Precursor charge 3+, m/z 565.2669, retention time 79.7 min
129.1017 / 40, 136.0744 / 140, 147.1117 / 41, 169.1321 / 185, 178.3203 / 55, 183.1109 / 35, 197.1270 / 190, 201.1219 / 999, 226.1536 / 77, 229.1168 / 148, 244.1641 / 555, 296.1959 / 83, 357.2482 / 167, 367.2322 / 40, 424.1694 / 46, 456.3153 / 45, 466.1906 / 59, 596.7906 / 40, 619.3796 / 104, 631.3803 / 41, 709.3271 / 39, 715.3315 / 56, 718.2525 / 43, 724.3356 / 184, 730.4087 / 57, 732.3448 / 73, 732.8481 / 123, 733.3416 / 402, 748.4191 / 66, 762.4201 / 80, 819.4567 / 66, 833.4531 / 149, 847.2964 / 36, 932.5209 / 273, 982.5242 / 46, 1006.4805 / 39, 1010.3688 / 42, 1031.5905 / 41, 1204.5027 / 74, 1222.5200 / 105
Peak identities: 201.1219 is a2 | 244.1641 is y2 | 733.3416 is y13++ | 724.3356 is y13-H2O++ | 357.2482 is y3 | 229.1168 is b2 | 136.0744 is imm. Y | 619.3796 is y5 | 226.1536 is y2-H2O | 748.4191 is y6 | 819.4567 is y7 | 730.4087 is y6-H2O | 982.5242 is y8 | 456.3153 is y4 | 147.1117 is y1 | 129.1017 is y1-H2O
Peptide: DLSDASVYAEYVLPK + an aluminium ion in place of three protons (+23.958 Da) (site open) (90%)
Observed mass: 1692.779 Da

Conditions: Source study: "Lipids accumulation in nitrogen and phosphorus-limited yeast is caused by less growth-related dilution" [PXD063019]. Species listed for the study: Yarrowia lipolytica and Rhodotorula toruloides. Recorded for this sample: strain: IFO0880; material: cells; method: label-free data-dependent acquisition, Orbitrap Fusion Lumos. Peptides were generated by digestion with trypsin. Fragmentation type: HCD.